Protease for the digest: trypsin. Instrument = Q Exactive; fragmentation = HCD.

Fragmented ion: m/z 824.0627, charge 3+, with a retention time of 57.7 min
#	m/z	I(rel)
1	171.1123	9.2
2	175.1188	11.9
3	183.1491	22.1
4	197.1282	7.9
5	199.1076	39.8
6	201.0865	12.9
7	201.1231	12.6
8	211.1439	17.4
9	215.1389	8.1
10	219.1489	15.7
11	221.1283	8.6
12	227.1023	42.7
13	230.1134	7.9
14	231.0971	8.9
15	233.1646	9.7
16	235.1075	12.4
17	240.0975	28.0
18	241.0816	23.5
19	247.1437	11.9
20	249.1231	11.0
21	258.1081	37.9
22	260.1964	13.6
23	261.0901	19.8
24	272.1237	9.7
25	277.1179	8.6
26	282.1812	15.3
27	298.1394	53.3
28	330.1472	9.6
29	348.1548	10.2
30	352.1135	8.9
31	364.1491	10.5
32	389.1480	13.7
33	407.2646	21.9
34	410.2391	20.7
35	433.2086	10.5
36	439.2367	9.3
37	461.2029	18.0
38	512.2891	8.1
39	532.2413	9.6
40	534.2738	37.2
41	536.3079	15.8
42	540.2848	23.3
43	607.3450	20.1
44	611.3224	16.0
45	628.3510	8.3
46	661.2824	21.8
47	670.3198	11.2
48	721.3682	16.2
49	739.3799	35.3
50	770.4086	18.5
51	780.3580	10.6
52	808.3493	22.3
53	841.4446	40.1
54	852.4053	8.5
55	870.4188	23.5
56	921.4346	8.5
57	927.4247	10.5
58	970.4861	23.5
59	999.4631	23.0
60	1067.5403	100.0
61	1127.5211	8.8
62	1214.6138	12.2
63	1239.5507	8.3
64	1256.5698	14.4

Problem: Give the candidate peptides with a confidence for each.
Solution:
* TPMPIAQMEQEFPEAYAEFLK: firm, 99%

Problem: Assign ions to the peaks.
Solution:
260.1964  y2
407.2646  y3
536.3079  y4
607.3450  y5
770.4086  y6
841.4446  y7
970.4861  y8
1067.5403  y9
534.2738  y9^2
1214.6138  y10
199.1076  b2
330.1472  b3
540.2848  b5
611.3224  b6
739.3799  b7
870.4188  b8
999.4631  b9
1127.5211  b10
1256.5698  b11
721.3682  b7-18
852.4053  b8-18
171.1123  a2
512.2891  a5
183.1491  int(PI-28)
201.0865  int(EA)
211.1439  int(PI)
227.1023  int(PE)
230.1134  int(EQ-28)
235.1075  int(AY)
240.0975  int(EQ-18)
249.1231  int(EF-28)
258.1081  int(EQ)
261.0901  int(ME)
277.1179  int(EF)
282.1812  int(PIA)
298.1394  int(PEA)
348.1548  int(AEF)
364.1491  int(EAY)
389.1480  int(QME)
410.2391  int(PIAQ)
439.2367  int(PMPI)
461.2029  int(PEAY)
532.2413  int(PEAYA)
661.2824  int(PEAYAE)
670.3198  int(PIAQME)

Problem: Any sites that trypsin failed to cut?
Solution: Count: 0.

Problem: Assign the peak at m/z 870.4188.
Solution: The ion observed at m/z 870.4188 is b8. It represents the first 8 residues (TPMPIAQM), charge 1+.

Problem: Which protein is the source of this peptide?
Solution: Pyruvate, phosphate dikinase (DW654_04345, A0A3R6GND9, Roseburia inulinivorans), residues 290 to 310 (not unique: other genes encoding it, 2).